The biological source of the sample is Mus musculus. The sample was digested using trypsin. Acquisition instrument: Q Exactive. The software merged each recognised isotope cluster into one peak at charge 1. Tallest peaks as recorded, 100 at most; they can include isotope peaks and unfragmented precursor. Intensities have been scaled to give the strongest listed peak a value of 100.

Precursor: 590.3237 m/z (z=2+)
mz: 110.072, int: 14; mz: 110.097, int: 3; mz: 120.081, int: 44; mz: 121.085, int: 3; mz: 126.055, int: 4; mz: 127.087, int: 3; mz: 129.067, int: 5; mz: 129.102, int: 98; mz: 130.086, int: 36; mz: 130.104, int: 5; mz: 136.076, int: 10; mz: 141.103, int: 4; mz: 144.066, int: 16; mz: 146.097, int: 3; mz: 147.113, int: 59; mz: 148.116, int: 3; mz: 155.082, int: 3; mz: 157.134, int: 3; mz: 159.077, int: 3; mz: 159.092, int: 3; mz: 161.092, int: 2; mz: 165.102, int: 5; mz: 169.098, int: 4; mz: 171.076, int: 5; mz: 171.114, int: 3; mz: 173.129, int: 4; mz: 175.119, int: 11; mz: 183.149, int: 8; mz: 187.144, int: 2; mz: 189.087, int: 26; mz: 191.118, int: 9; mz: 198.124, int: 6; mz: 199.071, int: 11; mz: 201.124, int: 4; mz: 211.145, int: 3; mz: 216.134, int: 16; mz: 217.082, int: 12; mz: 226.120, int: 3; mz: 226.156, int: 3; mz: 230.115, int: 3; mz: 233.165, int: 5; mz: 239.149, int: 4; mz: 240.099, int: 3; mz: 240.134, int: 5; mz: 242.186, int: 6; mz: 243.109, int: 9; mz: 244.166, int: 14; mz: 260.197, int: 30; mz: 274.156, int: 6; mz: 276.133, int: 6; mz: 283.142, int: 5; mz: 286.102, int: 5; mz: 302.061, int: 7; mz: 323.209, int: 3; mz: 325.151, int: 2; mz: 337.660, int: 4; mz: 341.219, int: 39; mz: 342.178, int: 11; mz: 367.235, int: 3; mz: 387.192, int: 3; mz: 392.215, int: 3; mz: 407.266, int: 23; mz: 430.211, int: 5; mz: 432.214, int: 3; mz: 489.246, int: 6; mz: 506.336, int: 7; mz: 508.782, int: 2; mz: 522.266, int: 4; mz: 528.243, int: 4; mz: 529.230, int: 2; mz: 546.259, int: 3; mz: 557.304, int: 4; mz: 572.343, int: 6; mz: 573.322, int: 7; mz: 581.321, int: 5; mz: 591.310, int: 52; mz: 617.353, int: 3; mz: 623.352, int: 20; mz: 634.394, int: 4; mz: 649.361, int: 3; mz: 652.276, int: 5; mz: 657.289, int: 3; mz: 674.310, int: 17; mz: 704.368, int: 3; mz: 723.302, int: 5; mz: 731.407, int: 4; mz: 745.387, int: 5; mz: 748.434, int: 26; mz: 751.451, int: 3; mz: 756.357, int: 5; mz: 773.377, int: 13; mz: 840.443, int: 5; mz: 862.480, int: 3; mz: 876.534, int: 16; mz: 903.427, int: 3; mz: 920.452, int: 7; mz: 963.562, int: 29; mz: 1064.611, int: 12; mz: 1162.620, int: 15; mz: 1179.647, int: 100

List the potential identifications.
1. DTSKNQVFLK, 99%

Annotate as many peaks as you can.
120.081 F immonium, 121.085 F immonium M+1, 129.102 y1-H2O, 130.086 y1-NH3, 130.104 y1-H2O M+1, 147.113 y1, 148.116 y1 M+1, 189.087 a2, 198.124 internal SK-H2O, 199.071 b2-H2O, 216.134 internal SK, 217.082 b2, 242.186 y2-H2O, 243.109 internal NQ, 260.197 y2, 286.102 b3-H2O, 337.660 b6++, 342.178 internal NQV, 387.192 b7++, 407.266 y3, 432.214 b4, 489.246 internal NQVF, 506.336 y4, 528.243 b5-H2O, 529.230 b5-NH3, 546.259 b5, 581.321 parent-H2O++, 634.394 y5, 657.289 b6-NH3, 674.310 b6, 731.407 y6-NH3, 745.387 a7, 748.434 y6, 756.357 b7-NH3, 773.377 b7, 876.534 y7, 903.427 b8-NH3, 920.452 b8, 963.562 y8, 1064.611 y9, 1179.647 parent